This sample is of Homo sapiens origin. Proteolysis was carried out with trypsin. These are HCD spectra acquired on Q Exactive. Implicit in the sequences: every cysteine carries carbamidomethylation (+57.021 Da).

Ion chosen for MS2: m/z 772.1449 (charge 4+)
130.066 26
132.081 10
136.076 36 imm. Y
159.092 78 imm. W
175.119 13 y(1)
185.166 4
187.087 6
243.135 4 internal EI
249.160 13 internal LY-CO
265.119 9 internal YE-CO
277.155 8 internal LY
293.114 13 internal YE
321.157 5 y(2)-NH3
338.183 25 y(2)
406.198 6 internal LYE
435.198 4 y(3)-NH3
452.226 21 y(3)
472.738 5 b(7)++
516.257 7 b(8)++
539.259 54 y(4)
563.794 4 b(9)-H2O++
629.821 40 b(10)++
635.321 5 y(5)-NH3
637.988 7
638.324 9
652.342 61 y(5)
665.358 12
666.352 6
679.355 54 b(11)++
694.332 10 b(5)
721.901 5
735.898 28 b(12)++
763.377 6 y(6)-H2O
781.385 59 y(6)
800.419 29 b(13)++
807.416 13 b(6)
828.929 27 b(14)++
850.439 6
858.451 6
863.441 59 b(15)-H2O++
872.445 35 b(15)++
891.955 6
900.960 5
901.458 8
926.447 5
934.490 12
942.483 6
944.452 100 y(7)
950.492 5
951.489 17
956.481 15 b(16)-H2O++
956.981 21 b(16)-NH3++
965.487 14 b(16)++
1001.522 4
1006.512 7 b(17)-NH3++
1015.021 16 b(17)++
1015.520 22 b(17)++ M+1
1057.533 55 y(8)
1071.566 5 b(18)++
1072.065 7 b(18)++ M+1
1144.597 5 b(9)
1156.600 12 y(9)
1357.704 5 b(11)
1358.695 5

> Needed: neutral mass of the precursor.
Result 3084.550 Da; calc: (m/z − 1.00728) × 4.

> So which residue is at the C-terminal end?
Arginine, i.e. R.

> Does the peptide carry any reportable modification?
No.

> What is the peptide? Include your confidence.
FRFNEIHSLNVLEGSWVLYELSNYR - 0.99

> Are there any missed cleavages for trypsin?
Missed cleavage count: 1; located after R2.

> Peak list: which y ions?
y1, y2, y3, y4, y5, y6, y7, y8 and y9.

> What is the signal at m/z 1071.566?
The ion b(18)++ gives the peak at m/z 1071.566; it corresponds to the first 18 residues (FRFNEIHSLNVLEGSWVL), charge 2+.

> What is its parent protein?
Gamma-crystallin D (CRYGD, P07320), residues 116 to 140.